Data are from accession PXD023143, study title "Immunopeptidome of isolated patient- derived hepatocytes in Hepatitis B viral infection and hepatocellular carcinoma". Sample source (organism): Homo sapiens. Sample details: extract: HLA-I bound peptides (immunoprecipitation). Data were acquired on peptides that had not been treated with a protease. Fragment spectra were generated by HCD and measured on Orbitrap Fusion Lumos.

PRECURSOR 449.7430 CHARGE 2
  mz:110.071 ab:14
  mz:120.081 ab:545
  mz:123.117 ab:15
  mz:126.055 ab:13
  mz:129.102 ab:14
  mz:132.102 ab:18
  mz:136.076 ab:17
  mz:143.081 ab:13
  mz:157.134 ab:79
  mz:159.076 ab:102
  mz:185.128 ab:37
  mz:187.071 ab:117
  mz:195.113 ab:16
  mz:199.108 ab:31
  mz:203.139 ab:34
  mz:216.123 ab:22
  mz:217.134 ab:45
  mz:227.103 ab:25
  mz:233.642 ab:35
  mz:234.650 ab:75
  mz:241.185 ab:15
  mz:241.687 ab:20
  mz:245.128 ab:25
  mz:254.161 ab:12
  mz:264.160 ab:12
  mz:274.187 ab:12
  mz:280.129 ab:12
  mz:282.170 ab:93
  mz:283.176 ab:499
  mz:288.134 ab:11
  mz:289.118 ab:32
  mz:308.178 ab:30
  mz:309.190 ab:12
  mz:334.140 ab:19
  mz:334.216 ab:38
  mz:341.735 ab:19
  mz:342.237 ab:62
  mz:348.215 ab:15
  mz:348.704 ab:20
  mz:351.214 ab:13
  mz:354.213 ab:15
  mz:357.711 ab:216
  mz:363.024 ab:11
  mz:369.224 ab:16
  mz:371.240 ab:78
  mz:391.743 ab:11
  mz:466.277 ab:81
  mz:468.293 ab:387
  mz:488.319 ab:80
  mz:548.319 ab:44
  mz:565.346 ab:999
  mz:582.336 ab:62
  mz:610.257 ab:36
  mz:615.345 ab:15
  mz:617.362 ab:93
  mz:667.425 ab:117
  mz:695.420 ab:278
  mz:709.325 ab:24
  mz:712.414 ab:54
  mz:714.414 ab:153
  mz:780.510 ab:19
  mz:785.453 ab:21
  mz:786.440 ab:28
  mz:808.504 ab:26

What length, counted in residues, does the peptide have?
Its length is 8 residues.

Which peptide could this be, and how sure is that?
DAFPPPRV 0.99

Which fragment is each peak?
120.081 -> imm. F, 159.076 -> a2, 187.071 -> b2, 195.113 -> int(PP), 217.134 -> int(FP-CO), 234.650 -> y4(2+), 245.128 -> int(FP), 254.161 -> int(PR), 274.187 -> y2, 283.176 -> y5(2+), 334.140 -> b3, 351.214 -> int(PPR), 354.213 -> y3-NH3, 371.240 -> y3, 468.293 -> y4, 548.319 -> y5-NH3, 565.346 -> y5, 712.414 -> y6

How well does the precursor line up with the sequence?
Using the theoretical m/z of 449.7427, one obtains an error of +0.7 ppm.